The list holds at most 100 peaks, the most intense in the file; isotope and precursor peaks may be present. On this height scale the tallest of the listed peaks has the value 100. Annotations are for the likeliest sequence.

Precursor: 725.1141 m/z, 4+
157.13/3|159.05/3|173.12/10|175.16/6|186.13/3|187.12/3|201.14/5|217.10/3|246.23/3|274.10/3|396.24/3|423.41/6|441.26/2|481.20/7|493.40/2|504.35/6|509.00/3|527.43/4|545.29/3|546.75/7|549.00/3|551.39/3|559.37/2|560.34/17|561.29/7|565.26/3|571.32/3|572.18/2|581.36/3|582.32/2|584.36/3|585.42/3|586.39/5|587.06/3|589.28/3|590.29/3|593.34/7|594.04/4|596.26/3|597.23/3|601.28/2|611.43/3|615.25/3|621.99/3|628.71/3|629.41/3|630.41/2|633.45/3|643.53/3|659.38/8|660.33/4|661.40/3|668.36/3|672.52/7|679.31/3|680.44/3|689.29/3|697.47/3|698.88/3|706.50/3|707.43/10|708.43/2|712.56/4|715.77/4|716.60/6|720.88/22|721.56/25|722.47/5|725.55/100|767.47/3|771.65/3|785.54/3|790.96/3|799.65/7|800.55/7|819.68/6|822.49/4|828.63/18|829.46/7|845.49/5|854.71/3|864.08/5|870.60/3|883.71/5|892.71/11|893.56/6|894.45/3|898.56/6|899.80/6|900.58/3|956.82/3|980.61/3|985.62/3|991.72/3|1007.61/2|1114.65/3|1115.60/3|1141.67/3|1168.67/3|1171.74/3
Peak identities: 828.63 [y17++], 892.71 [y19++], 173.12 [a2], 504.35 [b4], 898.56 [b8], 175.16 [y1], 864.08 [y18++], 586.39 [b11++], 845.49 [y7], 201.14 [b2], 771.65 [y15++], 985.62 [b9], 1171.74 [b11], 621.99 [b12++], 1114.65 [b10], 601.28 [b5], 559.37 [y4], 493.40 [b9++]
Proposed sequence: SIFRPPTVSEGAGGTPSAPAGDANTPMRR (near certain)
Modifications: none
Formula: C122H197N39O41S
Bond coverage: 12 of 28
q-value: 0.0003
Protein: Uncharacterized protein (Tb09.211.3000, Q38DK6)
Taxon: Trypanosoma brucei

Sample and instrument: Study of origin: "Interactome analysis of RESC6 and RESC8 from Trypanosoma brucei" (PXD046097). The sample was obtained from Trypanosoma brucei. Sample details: strain: procyclic form 29-13; material: mitochondrial extract; extract: streptavidin pulldown of biotinylated proteins; genotype: RESC8-TurboID, RESC14 RNAi. The protein sample was treated with trypsin for digestion. Setup: Orbitrap Fusion Lumos, HCD. Fragments were measured at unit resolution, so match them within 0.5 m/z.